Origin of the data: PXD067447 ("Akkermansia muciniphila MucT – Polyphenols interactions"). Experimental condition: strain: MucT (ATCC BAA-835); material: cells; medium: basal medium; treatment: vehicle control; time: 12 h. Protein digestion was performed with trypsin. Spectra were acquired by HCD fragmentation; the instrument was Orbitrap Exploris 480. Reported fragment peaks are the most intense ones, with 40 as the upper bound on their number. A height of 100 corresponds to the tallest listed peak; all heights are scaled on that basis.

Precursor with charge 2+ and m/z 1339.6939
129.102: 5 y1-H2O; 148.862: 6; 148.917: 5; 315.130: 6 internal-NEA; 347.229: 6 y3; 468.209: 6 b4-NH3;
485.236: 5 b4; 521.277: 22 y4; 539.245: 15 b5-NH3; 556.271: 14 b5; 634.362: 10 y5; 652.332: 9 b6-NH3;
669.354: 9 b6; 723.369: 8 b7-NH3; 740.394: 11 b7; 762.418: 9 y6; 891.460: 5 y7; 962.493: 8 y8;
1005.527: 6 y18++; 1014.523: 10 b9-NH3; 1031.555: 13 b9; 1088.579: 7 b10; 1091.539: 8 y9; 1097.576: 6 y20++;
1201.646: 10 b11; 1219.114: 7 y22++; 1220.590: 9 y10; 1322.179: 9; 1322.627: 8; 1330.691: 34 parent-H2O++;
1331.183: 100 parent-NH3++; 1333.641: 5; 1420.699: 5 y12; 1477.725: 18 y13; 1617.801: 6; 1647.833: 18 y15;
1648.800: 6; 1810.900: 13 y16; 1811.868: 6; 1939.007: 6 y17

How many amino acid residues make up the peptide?
24 residues in total.

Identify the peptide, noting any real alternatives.
QINEALAKYGIGSIEEAEQLC[Propionamide]LSK (strong)

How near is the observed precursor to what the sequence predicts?
We calculate m/z 1339.6889, so the error is +3.7 ppm.

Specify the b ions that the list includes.
b4, b5, b6, b7, b9, b10 and b11.

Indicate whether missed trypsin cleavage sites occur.
The sequence shows 1: after K8.